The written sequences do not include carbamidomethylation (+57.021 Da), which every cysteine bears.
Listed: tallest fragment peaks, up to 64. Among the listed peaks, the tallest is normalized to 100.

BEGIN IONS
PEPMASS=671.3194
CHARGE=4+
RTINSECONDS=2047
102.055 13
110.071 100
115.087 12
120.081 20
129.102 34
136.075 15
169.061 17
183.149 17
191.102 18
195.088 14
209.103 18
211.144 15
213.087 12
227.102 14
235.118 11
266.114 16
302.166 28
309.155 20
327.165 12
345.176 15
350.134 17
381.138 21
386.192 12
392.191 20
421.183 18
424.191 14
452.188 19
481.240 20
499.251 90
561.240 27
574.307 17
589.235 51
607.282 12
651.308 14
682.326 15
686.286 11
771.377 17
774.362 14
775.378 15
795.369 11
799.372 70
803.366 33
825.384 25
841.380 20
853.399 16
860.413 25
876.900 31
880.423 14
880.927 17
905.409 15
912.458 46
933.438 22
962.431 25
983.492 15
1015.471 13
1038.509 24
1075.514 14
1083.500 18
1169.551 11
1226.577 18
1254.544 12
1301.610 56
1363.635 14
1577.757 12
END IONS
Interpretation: EGPDAHPILAADGHPELGPDGHPGPGTA (high)
Modifications: none
Elemental formula: C116H172N34O40
Calculated mass: 2681.2470 Da
Bonds covered: 11 of 27
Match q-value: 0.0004
Organism: Homo sapiens
Observed mass: 2681.248 Da
Stretches of unproven order: E1-H6, P7-I8, A11-H14, P15-E16, P19-H22, P23-G24, P25-G26, T27-A28
Peak assignments:
- 191.102: y_2
- 345.176: y_4
- 499.251: y_6
- 905.409: y_10
- 962.431: y_11
- 1075.514: y_12
- 1301.610: y_14
- 651.308: y_14(2+)
- 841.380: y_18(2+)
- 876.900: y_19(2+)
- 933.438: y_20(2+)
- 1038.509: y_22(2+)
- 1169.551: b_24(2+)
- 327.165: y_4-H2O
- 481.240: y_6-H2O
- 169.061: b_2-H2O
- 266.114: b_3-H2O
- 381.138: b_4-H2O
- 589.235: b_6-H2O
- 686.286: b_7-H2O
- 799.372: b_8-H2O
- 912.458: b_9-H2O
- 983.492: b_10-H2O
- 1226.577: b_13-H2O
- 1363.635: b_14-H2O
- 682.326: b_14-H2O(2+)
- 795.369: b_16-H2O(2+)
- 880.423: b_18-H2O(2+)
- 1083.500: b_22-H2O(2+)
- 102.055: a_1
- 183.149: internal PI-CO
- 195.088: internal GH
- 209.103: internal AH
- 211.144: internal PI
- 213.087: internal PD
- 227.102: internal PE
- 235.118: internal HP
- 309.155: internal PGPG
- 421.183: internal PDAH
- 561.240: internal PDGHPG
- 110.071: immonium H
- 880.927: b_18-H2O(2+) iso1

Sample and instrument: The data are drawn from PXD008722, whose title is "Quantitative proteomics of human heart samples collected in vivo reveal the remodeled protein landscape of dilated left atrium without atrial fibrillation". This one is from Homo sapiens. Sample conditions: material: right atrium biopsy; clinical group: mitral valve regurgitation; fraction: 8. Protein digestion was performed with trypsin. Acquisition: HCD on Q Exactive.